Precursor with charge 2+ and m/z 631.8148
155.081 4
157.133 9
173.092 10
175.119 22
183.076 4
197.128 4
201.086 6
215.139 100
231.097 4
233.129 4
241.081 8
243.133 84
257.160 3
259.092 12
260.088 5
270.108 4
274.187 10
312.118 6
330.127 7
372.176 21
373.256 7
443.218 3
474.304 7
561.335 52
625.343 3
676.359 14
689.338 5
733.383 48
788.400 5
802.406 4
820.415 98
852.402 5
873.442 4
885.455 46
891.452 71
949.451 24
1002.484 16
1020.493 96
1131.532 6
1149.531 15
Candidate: LEEASGDSTVVR (confidence 99%)
Precursor error: +0.0 ppm | Intensity explained: 87% | Cleavages seen: 11 of 11 | From protein: Outer membrane lipoprotein carrier protein LolA (lolA, Q1LF26) | Residues: 179-190 | Species: Cupriavidus metallidurans | Measured neutral mass: 1261.615 Da
Matched peaks: 173.092 int EA-CO; 175.119 y1; 183.076 int EA-H2O; 201.086 int EA; 215.139 a2; 231.097 int EE-CO; 241.081 int EE-H2O; 243.133 b2; 257.160 y2-NH3; 259.092 int EE; 260.088 int SGD; 274.187 y2; 312.118 int EEA-H2O; 330.127 int EEA; 372.176 b3; 373.256 y3; 443.218 b4; 474.304 y4; 561.335 y5; 676.359 y6; 733.383 y7; 802.406 y8-H2O; 820.415 y8; 873.442 y9-H2O; 891.452 y9; 1002.484 y10-H2O; 1020.493 y10; 1131.532 y11-H2O; 1149.531 y11

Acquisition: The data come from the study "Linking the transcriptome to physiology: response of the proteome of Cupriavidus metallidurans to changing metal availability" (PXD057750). The sample was prepared from Cupriavidus metallidurans CH34. The peptides result from digestion with trypsin. Which instrument and fragmentation? Orbitrap Exploris 480 and HCD.